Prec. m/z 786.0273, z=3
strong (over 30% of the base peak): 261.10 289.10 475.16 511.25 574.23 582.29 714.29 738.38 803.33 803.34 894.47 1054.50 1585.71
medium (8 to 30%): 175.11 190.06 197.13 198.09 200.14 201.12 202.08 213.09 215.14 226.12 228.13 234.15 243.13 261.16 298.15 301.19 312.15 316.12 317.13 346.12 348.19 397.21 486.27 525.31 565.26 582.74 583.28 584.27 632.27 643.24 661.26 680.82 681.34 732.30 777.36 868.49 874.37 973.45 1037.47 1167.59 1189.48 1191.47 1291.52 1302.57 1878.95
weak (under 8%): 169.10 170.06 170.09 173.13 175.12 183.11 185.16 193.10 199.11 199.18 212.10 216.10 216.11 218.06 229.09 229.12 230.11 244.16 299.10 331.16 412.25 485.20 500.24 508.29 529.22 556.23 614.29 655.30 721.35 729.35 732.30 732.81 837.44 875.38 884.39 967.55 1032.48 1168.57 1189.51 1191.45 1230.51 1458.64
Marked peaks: 234.15 is y2; 348.19 is y3; 511.25 is y4; 582.29 is y5; 738.38 is y7; 837.44 is y8; 894.47 is y9; 1054.50 is y10; 1167.59 is y11; 777.36 is y15++; 218.06 is b1; 289.10 is b2; 346.12 is b3; 475.16 is b4; 574.23 is b5; 661.26 is b6; 732.30 is b7; 803.34 is b8; 874.37 is b9; 1189.48 is b12; 1302.57 is b13; 331.16 is y3-NH3; 565.26 is y5-NH3; 721.35 is y7-NH3; 1037.47 is y10-NH3; 643.24 is b6-H2O; 714.29 is b7-H2O; 190.06 is a1; 261.10 is a2; 200.14 is int. NI-CO; 201.12 is int. EV-CO; 202.08 is int. SN; 212.10 is int. SAA-H2O; 228.13 is int. NI; 229.09 is int. NN; 229.12 is int. EV; 230.11 is int. SAA; 316.12 is int. SNN; 317.13 is int. C[Carbamidomethyl]GV
Ranking:
#1 [Carbamidomethyl]-C[Carbamidomethyl]AGEVSAAASNNIC[Carbamidomethyl]GVGVAYNSK (confidence 0.90)
Theoretical neutral mass: 2355.0583 Da
Intensity explained: 59%
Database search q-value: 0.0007
Protein match: Neuroendocrine convertase 2 (Pcsk2, P21661)
Protein positions: 211-233
Stretches of unproven order: S10-N12, G17-V18, S22-K23

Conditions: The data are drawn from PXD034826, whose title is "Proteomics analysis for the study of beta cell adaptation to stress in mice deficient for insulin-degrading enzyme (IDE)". This sample is of Mus musculus origin. The digest was prepared with trypsin. Mass spectrometer used: timsTOF. Peaks come from MaxQuant's processed lists, in which most multiply charged fragments are given as 1+.